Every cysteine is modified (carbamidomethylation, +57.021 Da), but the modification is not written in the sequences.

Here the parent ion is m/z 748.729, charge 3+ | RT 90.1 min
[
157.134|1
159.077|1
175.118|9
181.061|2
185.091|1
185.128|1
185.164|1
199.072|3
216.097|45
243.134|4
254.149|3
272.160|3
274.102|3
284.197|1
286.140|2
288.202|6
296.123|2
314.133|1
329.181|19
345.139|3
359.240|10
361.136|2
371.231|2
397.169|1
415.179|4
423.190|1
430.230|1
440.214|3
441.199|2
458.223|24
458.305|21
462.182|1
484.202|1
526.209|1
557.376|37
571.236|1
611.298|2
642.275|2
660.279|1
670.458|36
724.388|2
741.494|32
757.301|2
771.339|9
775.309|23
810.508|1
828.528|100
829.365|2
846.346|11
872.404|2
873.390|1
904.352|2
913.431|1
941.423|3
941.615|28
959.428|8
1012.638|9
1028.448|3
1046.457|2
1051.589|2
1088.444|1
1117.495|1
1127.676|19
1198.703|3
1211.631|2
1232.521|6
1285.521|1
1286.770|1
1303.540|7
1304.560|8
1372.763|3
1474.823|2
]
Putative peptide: SQIEPSETSSADAISAIVVALR, 99%
Modifications: none; Elemental formula: C95H162N26O36; Calculated mass: 2243.1645 Da; Intensity explained: 83%; Cleavages seen: 17 of 21; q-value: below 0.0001; Organism: Sordaria macrospora
Ions assigned: 157.13 (AI-CO internal) | 159.08 (SA internal) | 175.12 (y1) | 185.09 (PS internal) | 185.13 (AI internal) | 199.07 (b2-NH3) | 216.10 (b2) | 243.13 (IE internal) | 254.15 (AIS-H2O internal) | 272.16 (AIS internal) | 274.10 (SAD internal) | 284.20 (AIV internal) | 288.20 (y2) | 296.12 (EPS-H2O internal) | 314.13 (EPS internal) | 329.18 (b3) | 345.14 (SADA internal) | 359.24 (y3) | 361.14 (SSAD internal) | 371.23 (SAIV internal) | 415.18 (PSET internal) | 430.23 (a4) | 440.21 (b4-H2O) | 441.20 (b4-NH3) | 458.22 (b4) | 458.31 (y4) | 557.38 (y5) | 670.46 (y6) | 741.49 (y7) | 810.51 (y8-H2O) | 828.53 (y8) | 872.40 (b8) | 941.42 (b9-H2O) | 941.62 (y9) | 959.43 (b9) | 1012.64 (y10) | 1028.45 (b10-H2O) | 1046.46 (b10) | 1117.50 (b11) | 1127.68 (y11) | 1198.70 (y12) | 1232.52 (b12) | 1372.76 (y14)

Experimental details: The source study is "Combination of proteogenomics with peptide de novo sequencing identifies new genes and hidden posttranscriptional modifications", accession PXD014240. The sample under study is from Sordaria macrospora. The sample: strain: R19027 (wild type); genotype: wild type; genome: PRJNA391581; material: mycelium; time: 7 days; medium: BMM liquid medium; method: trypsin digestion, pH 8. Protein digestion was performed with trypsin.